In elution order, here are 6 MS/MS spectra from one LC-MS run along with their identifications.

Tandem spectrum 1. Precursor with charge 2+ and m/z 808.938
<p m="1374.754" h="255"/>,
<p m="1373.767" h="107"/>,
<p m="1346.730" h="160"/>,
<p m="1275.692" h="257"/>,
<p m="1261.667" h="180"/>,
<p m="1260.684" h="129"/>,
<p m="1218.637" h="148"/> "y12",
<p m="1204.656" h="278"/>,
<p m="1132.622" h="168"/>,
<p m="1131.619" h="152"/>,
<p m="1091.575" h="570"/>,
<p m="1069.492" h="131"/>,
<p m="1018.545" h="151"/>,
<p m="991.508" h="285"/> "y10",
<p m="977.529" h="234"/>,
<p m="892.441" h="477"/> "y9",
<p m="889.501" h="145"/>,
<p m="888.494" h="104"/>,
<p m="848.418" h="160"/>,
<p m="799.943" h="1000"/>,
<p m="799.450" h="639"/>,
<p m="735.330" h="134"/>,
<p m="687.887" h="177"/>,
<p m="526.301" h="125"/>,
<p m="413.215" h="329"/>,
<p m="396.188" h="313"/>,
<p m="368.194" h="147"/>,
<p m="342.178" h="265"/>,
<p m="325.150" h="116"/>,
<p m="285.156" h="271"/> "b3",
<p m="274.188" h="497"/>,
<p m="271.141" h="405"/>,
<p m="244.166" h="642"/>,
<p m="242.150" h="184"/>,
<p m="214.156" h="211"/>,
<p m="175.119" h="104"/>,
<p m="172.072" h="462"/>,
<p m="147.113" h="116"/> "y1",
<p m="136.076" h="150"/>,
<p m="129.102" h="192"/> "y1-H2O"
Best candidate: GLNINLVGAAEQTTSK as its M+1 isotope
Reliability: 85%
Other contenders: -

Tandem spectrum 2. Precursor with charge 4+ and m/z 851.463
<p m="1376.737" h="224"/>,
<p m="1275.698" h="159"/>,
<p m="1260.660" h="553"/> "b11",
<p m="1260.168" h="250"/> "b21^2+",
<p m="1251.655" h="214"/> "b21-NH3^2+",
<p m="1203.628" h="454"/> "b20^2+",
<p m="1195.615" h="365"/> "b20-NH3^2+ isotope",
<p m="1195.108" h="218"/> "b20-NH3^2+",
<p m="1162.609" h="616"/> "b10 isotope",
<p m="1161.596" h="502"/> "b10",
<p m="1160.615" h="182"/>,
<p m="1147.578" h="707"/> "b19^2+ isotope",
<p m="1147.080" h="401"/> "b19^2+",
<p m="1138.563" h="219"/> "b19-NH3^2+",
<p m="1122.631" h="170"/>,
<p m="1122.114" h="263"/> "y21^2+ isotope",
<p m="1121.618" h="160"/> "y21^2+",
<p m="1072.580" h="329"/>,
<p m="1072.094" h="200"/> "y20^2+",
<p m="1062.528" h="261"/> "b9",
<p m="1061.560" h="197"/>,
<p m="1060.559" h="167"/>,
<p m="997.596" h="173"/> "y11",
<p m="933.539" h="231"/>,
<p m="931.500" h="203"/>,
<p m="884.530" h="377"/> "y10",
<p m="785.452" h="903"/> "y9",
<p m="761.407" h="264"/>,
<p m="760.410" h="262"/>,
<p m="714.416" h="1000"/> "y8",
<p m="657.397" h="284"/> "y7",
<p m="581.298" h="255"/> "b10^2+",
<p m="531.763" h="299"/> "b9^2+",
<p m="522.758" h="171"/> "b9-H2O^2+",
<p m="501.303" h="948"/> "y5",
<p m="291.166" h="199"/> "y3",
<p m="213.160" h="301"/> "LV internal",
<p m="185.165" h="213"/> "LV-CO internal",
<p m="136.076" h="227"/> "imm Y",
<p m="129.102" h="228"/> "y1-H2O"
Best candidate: QVEHPITEQVVDYDLIREQILVAGGVPISGK
Reliability: 90%
Other contenders: -

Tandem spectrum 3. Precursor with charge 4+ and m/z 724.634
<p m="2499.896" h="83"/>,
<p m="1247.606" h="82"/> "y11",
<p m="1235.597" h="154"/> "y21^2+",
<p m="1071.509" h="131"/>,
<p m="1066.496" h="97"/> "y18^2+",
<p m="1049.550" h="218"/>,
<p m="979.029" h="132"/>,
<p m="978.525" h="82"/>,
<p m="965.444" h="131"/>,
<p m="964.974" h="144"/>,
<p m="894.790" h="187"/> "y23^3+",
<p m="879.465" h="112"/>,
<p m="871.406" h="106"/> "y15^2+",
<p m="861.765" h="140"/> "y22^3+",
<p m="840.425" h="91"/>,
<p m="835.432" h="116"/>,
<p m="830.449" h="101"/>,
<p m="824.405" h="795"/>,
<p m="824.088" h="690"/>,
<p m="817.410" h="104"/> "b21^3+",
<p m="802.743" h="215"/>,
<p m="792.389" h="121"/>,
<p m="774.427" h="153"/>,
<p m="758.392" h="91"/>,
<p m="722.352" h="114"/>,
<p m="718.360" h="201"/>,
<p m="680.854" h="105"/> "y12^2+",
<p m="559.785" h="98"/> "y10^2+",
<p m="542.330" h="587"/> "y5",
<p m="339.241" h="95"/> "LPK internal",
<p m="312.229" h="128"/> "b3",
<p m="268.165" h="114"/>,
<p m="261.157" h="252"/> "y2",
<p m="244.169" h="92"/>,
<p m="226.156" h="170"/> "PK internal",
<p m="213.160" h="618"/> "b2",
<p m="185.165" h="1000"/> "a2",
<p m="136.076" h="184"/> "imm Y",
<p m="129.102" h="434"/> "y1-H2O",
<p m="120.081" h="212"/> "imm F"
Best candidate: IVVLPKIDQFYSMIEEGM[Oxidation]KDPAINK as its M+1 isotope
Reliability: 90%
Other contenders: -

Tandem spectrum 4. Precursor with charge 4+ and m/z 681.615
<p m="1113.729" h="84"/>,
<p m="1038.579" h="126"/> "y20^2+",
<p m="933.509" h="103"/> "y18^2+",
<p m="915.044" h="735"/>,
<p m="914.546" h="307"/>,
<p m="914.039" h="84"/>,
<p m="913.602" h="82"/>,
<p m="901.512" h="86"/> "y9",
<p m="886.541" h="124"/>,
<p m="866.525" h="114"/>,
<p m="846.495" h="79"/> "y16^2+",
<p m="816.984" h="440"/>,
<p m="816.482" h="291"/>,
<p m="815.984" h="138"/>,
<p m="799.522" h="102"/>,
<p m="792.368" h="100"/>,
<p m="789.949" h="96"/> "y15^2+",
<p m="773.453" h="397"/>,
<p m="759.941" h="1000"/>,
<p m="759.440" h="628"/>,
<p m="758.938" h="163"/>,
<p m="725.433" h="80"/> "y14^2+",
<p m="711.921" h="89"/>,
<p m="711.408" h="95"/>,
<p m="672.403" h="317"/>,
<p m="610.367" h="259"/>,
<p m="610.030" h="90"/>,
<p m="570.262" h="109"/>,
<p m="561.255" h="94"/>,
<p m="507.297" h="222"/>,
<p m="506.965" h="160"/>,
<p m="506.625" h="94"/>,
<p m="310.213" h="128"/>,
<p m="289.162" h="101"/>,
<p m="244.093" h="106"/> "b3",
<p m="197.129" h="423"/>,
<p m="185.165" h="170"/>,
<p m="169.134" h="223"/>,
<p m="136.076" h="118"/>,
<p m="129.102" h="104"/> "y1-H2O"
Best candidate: GADVM[Oxidation]TGPLSSIEGLLKHPLTDSGLAK
Reliability: 90%
Other contenders: -

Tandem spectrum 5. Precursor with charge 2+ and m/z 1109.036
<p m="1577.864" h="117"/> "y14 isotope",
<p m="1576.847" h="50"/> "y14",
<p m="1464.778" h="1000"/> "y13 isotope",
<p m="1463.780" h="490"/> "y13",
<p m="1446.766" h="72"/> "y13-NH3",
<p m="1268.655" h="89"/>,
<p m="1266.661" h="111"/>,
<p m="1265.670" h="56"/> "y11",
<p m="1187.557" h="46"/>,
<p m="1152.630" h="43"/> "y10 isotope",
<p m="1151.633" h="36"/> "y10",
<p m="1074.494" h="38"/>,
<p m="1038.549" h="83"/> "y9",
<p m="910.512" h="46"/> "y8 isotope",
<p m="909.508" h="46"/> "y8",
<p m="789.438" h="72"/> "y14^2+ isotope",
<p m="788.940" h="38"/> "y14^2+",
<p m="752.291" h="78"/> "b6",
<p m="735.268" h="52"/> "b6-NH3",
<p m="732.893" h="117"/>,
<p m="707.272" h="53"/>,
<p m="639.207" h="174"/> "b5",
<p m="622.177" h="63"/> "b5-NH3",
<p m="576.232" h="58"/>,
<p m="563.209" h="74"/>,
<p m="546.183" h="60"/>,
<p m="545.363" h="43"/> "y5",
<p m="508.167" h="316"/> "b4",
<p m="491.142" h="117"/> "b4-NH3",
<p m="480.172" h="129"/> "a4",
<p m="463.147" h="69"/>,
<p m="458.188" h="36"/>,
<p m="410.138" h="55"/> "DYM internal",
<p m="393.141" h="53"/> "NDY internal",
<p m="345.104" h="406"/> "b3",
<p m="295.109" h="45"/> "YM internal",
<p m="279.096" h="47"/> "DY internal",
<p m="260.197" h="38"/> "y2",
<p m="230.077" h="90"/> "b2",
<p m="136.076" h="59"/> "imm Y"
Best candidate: DNDYMLPTNLENSYATLLK as its M+2 isotope
Reliability: 95%
Other contenders: -

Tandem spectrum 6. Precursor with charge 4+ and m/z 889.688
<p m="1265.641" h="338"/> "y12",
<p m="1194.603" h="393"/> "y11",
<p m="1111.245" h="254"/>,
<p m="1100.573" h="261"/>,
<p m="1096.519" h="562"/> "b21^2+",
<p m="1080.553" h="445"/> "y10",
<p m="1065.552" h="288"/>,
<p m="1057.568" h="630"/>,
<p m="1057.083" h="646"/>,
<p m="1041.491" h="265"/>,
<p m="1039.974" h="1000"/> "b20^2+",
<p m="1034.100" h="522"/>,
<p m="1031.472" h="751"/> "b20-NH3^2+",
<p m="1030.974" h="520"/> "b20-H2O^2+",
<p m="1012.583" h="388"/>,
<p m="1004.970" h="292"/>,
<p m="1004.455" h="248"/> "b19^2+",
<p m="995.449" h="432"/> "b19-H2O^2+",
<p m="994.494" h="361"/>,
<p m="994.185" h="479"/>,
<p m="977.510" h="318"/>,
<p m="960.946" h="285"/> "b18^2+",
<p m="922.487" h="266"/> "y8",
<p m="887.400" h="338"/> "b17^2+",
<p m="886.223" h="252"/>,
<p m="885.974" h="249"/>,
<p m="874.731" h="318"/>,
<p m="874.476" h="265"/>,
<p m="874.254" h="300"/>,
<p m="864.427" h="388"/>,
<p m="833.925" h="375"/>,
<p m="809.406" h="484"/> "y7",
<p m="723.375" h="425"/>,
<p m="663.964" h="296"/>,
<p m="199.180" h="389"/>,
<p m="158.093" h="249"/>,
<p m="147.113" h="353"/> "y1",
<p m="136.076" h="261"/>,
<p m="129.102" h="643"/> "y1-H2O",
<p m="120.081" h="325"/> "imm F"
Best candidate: MGDTFKPDMVAGHSLGEFSALVANGTLTFEDGLK
Reliability: 90%
Other contenders: -

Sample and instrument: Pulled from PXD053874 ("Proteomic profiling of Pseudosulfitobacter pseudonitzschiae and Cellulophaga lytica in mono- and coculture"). Species listed for the study: Cellulophaga lytica and Pseudosulfitobacter pseudonitzschiae. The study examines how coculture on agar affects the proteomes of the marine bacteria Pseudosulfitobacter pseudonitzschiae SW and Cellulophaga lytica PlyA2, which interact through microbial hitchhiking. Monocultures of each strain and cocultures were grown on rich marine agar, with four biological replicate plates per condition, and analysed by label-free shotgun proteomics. Sample details: material: cells from agar colonies; medium: RMAR agar (1.2% agar). Peptides were produced with trypsin as the protease. How were the spectra acquired? On Orbitrap Exploris 480, using HCD.